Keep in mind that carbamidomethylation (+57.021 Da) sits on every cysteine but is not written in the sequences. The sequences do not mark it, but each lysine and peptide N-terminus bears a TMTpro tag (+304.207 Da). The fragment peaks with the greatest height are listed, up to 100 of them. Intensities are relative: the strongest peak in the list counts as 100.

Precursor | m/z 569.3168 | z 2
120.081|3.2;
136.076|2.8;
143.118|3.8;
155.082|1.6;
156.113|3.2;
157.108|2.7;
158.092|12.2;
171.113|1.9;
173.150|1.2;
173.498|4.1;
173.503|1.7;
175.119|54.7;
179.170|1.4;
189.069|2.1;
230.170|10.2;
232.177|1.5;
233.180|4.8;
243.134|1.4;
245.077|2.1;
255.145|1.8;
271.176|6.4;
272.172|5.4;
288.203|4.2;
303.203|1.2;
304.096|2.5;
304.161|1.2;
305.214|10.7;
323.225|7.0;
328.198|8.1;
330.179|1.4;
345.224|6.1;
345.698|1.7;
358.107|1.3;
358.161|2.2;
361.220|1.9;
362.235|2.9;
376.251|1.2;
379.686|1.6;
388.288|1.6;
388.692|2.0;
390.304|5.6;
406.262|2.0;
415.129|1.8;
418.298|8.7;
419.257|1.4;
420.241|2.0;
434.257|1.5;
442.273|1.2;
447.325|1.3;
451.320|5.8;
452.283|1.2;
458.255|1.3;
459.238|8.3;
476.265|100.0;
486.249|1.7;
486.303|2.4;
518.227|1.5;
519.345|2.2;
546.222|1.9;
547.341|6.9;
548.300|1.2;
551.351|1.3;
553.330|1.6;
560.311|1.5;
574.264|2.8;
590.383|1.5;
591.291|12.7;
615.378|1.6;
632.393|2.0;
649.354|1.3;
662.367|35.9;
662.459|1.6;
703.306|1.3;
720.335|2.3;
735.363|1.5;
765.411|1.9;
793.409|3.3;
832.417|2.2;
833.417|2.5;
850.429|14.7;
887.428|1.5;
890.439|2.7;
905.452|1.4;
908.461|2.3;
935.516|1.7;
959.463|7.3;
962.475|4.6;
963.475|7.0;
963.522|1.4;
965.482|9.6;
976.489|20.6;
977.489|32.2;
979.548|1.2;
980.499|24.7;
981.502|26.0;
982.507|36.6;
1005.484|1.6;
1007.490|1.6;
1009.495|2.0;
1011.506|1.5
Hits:
1. LEDMGLR, probability 99%
Modifications: only the fixed ones | Formula: C42[13C]7H85N11[15N]2O15S | Theoretical neutral mass: 1136.6184 Da | Error: +0.5 ppm | Intensity explained: 53% | Bond coverage: 6 of 6 | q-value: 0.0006 | Source protein: Oxysterol-binding protein (Osbp2, D3ZHG4) | Location: 648-654 | Taxon: Rattus norvegicus
Peak assignments: 143.118 [int GL-CO]; 157.108 [y1-H2O]; 158.092 [y1-NH3]; 171.113 [int GL]; 175.119 [y1]; 189.069 [int MG]; 245.077 [int ED]; 271.176 [y2-NH3]; 288.203 [y2]; 304.096 [int DMG]; 305.214 [cleaved tag]; 328.198 [y3-NH3]; 345.224 [y3]; 390.304 [a1]; 418.298 [b1]; 458.255 [y4-H2O]; 459.238 [y4-NH3]; 476.265 [y4]; 519.345 [a2]; 547.341 [b2]; 560.311 [parent-H2O++]; 574.264 [y5-NH3]; 591.291 [y5]; 662.367 [b3]; 703.306 [y6-NH3]; 720.335 [y6]; 765.411 [a4]; 793.409 [b4]; 832.417 [b5-H2O]; 850.429 [b5]; 935.516 [a6]; 963.522 [b6]

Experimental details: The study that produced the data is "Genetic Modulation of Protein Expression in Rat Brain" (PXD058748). This sample is of Rattus norvegicus origin. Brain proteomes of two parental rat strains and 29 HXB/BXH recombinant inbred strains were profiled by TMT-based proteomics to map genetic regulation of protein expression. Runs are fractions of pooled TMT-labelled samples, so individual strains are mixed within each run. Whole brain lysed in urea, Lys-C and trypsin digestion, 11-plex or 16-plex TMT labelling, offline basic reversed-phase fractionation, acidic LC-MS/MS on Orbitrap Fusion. Experimental condition: material: whole brain. Proteins were cut into peptides with trypsin. Mass spectrometer: Orbitrap Fusion. Fragmentation method: HCD.